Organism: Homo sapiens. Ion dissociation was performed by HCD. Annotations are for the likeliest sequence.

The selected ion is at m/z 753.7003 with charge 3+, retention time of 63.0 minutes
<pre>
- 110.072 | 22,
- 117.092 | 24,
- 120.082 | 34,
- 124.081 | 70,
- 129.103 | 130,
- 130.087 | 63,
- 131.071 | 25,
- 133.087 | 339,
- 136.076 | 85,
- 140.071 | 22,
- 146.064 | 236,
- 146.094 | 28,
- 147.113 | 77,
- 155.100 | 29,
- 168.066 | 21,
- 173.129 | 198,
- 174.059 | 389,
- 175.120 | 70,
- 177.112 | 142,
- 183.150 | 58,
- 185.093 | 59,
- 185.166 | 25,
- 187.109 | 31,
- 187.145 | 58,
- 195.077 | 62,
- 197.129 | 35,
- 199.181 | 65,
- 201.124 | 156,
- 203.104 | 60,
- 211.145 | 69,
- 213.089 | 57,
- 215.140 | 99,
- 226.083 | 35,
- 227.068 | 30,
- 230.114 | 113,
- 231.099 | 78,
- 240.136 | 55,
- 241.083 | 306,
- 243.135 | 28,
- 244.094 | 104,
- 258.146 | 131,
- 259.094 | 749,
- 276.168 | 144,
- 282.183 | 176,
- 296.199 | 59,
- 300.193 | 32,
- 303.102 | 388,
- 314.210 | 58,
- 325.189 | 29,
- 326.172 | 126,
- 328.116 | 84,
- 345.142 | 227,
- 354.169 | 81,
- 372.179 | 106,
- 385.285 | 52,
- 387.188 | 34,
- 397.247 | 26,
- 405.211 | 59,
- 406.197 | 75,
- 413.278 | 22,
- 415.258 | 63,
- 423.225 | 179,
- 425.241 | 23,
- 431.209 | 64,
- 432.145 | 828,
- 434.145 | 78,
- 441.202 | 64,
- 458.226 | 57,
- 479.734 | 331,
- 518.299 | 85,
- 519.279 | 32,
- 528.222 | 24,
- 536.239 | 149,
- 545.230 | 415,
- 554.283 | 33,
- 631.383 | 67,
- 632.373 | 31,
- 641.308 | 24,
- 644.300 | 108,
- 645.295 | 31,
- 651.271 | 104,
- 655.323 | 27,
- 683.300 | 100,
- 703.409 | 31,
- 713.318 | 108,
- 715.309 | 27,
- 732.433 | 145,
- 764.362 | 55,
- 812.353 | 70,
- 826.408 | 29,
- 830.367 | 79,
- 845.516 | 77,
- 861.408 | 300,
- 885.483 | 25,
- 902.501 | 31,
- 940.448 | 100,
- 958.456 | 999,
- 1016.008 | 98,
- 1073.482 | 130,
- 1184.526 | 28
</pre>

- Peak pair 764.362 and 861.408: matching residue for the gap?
  The gap amounts to 97.046; the matching residue is proline (P) at residue mass 97.053.

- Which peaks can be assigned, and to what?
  [(147.113, "y1 +K"), (203.104, "y3²⁺ +EE"), (536.239, "y4 +M"), (651.271, "y5 +D"), (764.362, "y6 +L"), (861.408, "y7 +P"), (431.209, "y7²⁺"), (958.456, "y8 +P"), (479.734, "y8²⁺"), (1073.482, "y9 +D"), (174.059, "b1 +[Acetyl]-M"), (303.102, "b2 +E"), (432.145, "b3 +E"), (545.230, "b4 +L"), (644.300, "b5 +V"), (129.103, "y1-H2O"), (130.087, "y1-NH3"), (258.146, "y2-H2O"), (387.188, "y3-H2O"), (940.448, "y8-H2O"), (1184.526, "y10-NH3"), (713.318, "b6-H2O"), (826.408, "b7-H2O"), (146.064, "a1"), (173.129, "internal SL-CO"), (183.150, "internal PL-CO"), (185.093, "internal DP-CO"), (187.109, "internal VS"), (187.145, "internal IT-CO"), (197.129, "internal IT-H2O"), (201.124, "internal SL"), (211.145, "internal PL"), (213.089, "internal DP"), (215.140, "internal IT"), (230.114, "internal TQ"), (231.099, "internal EE-CO"), (241.083, "internal EE-H2O"), (243.135, "internal EL"), (244.094, "internal QD"), (259.094, "internal EE"), (282.183, "internal LVS-H2O"), (296.199, "internal SLI-H2O"), (300.193, "internal LVS"), (314.210, "internal SLI"), (326.172, "internal PLD"), (345.142, "internal TQD"), (354.169, "internal EEL-H2O"), (372.179, "internal EEL"), (413.278, "internal LVSL"), (415.258, "internal SLIT"), (423.225, "internal DPPL"), (458.226, "internal ITQD")]

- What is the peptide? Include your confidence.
  [Acetyl]-MEELVSLITQDPPLDMEEK, secure

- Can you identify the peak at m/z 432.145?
  At m/z 432.145: b3, corresponding to the first 3 residues (MEE), charge 1+.

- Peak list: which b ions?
  b1, b2, b3, b4 and b5.

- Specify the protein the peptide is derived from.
  Serine/threonine-protein phosphatase 6 regulatory subunit 2 (PPP6R2, O75170), residues 54 to 72.

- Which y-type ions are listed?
  y1, y3, y4, y5, y6, y7, y8 and y9.